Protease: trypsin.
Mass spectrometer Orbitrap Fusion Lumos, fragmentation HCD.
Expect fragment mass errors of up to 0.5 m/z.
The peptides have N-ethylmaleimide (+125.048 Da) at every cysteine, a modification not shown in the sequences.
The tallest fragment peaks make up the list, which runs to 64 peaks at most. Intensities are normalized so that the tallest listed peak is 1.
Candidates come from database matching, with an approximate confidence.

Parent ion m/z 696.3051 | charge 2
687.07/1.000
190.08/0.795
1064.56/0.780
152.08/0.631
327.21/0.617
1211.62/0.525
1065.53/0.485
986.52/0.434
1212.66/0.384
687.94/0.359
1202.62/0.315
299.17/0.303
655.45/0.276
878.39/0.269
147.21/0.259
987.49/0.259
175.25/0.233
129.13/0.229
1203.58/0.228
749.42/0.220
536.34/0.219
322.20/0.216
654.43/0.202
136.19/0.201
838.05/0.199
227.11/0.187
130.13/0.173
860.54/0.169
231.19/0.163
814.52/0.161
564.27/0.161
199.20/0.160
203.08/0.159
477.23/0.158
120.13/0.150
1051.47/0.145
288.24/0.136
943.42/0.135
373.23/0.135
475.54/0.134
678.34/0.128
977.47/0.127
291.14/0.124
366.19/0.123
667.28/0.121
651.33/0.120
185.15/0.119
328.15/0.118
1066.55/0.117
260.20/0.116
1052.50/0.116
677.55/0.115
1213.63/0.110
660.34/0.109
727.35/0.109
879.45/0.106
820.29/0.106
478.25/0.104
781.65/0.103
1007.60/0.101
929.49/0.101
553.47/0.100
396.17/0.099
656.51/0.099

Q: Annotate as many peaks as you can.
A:
- y1 +K, 147.21
- y2 +I, 260.20
- y3 +L, 373.23
- y4 +Y, 536.34
- y5 +D, 651.33
- y6 +Y, 814.52
- y7 +D, 929.49
- y8 +G, 986.52
- y10 +TD, 1202.62
- b1 +(ac)-M(ox), 190.08
- b2 +T, 291.14
- y1-H2O, 129.13
- p-H2O^2, 687.07
- immonium Y, 136.19
- y8 M+1, 987.49
- y10 M+1, 1203.58

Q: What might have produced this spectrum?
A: (ac)-M(ox)TDGDYDYLIK
ID confidence: 99%